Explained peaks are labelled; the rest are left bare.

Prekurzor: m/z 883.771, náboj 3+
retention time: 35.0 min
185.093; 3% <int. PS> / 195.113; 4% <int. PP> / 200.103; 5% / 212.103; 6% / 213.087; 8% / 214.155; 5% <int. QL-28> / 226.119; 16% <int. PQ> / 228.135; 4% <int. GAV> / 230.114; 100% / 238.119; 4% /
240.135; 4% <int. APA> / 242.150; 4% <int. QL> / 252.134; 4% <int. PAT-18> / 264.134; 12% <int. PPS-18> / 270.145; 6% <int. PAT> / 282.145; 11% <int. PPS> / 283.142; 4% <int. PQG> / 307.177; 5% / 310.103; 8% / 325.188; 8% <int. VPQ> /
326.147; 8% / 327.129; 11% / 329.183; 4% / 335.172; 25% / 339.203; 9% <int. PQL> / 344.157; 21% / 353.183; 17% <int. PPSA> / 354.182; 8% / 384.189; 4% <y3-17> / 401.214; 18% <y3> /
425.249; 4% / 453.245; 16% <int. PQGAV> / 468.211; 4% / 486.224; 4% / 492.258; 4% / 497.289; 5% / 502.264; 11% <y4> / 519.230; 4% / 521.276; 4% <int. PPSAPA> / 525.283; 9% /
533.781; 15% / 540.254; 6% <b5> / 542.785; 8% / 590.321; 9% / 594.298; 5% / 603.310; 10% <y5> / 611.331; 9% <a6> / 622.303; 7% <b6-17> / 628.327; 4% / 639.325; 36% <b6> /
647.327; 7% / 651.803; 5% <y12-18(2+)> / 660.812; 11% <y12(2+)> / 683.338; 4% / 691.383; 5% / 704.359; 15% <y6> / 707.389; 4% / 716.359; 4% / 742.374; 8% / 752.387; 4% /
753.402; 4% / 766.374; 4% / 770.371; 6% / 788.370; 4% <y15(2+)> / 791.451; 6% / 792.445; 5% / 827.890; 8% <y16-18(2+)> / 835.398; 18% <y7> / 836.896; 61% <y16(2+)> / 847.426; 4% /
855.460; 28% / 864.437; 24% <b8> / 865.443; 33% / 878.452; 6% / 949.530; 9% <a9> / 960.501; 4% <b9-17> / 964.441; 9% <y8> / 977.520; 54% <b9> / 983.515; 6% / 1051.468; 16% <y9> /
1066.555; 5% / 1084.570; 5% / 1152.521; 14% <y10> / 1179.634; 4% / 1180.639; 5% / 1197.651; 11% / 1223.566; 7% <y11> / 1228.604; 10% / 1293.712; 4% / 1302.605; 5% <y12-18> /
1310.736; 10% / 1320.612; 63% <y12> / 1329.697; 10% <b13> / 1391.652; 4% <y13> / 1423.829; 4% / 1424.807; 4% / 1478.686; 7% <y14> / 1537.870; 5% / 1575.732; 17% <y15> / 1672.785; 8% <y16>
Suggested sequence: WPQGAVPQLPPSAPATSEMTTTPER - 99%
PTMs: none | Formula: C116H181N31O38S | Theoretical neutral mass: 2648.2905 Da | Bond coverage: 17 of 24 | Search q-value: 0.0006 | Protein's organism: Homo sapiens | Order not fixed by the main ion series: W1-A5, P7-Q8, P23-R25

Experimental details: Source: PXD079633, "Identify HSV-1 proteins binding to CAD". The sample was sourced from Homo sapiens. Sample conditions: strain: HEK293T; material: cell lysate; genotype: overexpression of Flag-tagged CAD; treatment: HSV-1 infection. The enzyme used for digestion was trypsin. Acquisition: HCD on Q Exactive.